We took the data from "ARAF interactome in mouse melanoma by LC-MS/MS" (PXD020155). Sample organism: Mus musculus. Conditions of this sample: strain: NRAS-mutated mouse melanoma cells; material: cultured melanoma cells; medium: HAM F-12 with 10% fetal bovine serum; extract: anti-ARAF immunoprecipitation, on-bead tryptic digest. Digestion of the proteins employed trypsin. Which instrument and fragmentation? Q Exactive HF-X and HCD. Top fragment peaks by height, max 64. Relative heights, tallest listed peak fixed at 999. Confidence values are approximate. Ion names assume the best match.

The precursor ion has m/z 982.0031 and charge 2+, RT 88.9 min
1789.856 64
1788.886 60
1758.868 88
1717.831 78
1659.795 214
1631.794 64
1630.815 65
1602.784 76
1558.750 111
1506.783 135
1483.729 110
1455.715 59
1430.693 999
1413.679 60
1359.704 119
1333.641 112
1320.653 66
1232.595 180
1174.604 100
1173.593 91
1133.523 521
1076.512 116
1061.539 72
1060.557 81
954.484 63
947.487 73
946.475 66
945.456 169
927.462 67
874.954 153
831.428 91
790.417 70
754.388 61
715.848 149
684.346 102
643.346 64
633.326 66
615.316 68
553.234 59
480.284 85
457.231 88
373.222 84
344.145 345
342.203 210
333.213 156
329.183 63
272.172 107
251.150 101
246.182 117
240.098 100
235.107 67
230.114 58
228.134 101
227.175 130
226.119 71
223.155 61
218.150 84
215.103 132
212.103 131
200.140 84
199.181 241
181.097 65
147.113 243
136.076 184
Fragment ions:
344.145	b3
147.113	y1
136.076	Y immonium
333.213	y3
874.954	y14++
1506.783	y12
215.103	b2
1359.704	y11
246.182	y2
1483.729	b12
1174.604	y9
1173.593	b10
457.231	b4
480.284	y4
1717.831	b14
1061.539	y8
790.417	y6
1320.653	b11
1630.815	b13
643.346	y5
Call: VDEIFGQLRDFYFSVK [99%]
Chemical formula: C93H135N21O26; Calculated monoisotopic mass: 1961.9887 Da; Error: +1.5 ppm; Intensity explained: 31%; Backbone bonds with an ion: 12 of 15; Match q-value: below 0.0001; Protein match: H/ACA ribonucleoprotein complex subunit 1 (Gar1, Q9CY66); Residues: 124-139; Precursor neutral mass: 1961.992 Da; Residues the ladder does not order: V1-D2, G6-Q7, R9-D10